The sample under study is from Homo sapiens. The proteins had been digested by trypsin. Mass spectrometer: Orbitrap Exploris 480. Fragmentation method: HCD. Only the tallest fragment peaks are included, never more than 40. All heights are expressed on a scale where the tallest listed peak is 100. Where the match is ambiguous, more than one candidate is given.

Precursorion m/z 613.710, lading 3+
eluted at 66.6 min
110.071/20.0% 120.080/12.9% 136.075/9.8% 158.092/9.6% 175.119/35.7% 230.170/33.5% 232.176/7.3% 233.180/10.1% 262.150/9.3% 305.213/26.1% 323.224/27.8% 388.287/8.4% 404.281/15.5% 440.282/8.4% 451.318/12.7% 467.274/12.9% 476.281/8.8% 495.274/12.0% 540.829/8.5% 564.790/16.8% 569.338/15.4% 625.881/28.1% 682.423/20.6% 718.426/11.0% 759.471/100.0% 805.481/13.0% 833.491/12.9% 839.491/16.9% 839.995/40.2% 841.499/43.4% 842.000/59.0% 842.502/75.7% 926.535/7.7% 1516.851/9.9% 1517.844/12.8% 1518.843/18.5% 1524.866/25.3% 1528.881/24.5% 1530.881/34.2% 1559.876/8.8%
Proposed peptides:
#1 [TMTpro]-VEK[TMTpro]DGLILTSR - very high, 99%
Intensity explained: 33%
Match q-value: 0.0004
Taxon: Homo sapiens
Peak annotations:
110.071/20.0% [?] 120.080/12.9% [?] 136.075/9.8% [?] 158.092/9.6% [y1-NH3] 175.119/35.7% [y1] 230.170/33.5% [?] 232.176/7.3% [?] 233.180/10.1% [?] 262.150/9.3% [y2] 305.213/26.1% [cleaved tag] 323.224/27.8% [?] 388.287/8.4% [?] 404.281/15.5% [b1] 440.282/8.4% [?] 451.318/12.7% [?] 467.274/12.9% [?] 476.281/8.8% [y4] 495.274/12.0% [?] 540.829/8.5% [b4++] 564.790/16.8% [?] 569.338/15.4% [b5++] 625.881/28.1% [b6++] 682.423/20.6% [b7++] 718.426/11.0% [y10++] 759.471/100.0% [y7] 805.481/13.0% [?] 833.491/12.9% [?] 839.491/16.9% [?] 839.995/40.2% [?] 841.499/43.4% [?] 842.000/59.0% [?] 842.502/75.7% [?] 926.535/7.7% [?] 1516.851/9.9% [?] 1517.844/12.8% [?] 1518.843/18.5% [?] 1524.866/25.3% [?] 1528.881/24.5% [?] 1530.881/34.2% [?] 1559.876/8.8% [?]